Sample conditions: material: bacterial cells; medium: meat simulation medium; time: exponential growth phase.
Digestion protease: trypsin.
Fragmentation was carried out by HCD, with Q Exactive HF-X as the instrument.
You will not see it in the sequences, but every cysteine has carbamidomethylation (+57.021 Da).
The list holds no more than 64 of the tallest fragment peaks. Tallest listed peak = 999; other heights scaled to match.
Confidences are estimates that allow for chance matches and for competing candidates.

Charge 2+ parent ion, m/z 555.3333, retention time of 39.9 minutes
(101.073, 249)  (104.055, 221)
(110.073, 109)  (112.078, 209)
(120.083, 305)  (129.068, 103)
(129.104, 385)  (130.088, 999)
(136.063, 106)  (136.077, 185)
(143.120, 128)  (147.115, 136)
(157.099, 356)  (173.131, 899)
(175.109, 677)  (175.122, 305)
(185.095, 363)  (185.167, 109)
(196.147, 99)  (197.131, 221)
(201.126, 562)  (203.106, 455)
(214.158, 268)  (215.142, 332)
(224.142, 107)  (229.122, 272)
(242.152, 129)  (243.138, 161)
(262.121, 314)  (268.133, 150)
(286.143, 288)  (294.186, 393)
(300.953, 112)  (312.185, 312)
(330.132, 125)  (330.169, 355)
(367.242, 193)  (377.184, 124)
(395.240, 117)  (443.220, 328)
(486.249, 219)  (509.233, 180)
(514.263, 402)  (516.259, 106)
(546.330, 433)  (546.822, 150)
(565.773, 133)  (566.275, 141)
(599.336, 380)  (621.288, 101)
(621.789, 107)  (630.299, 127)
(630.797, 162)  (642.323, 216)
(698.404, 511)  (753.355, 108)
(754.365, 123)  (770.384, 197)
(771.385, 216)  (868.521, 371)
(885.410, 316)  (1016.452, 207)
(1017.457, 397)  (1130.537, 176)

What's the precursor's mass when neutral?
M = (m/z − 1.00728) × 2 = 1108.652 Da.

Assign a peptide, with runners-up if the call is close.
#1 QLGIVLSSHR (firm)

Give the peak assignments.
{"175.12": "y1 +R", "312.19": "y2 +H", "486.25": "y4 +SS", "599.34": "y5 +L", "698.40": "y6 +V", "868.52": "y8 +GI", "242.15": "b2 +QL", "224.14": "b2-H2O", "395.24": "b4-NH3", "101.07": "a1", "214.16": "a2", "546.33": "prec-H2O 2+", "546.82": "prec-NH3 2+", "110.07": "immonium H"}

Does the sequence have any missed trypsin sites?
Missed cleavages: none.

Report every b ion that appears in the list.
b2.

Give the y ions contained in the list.
y1, y2, y4, y5, y6 and y8.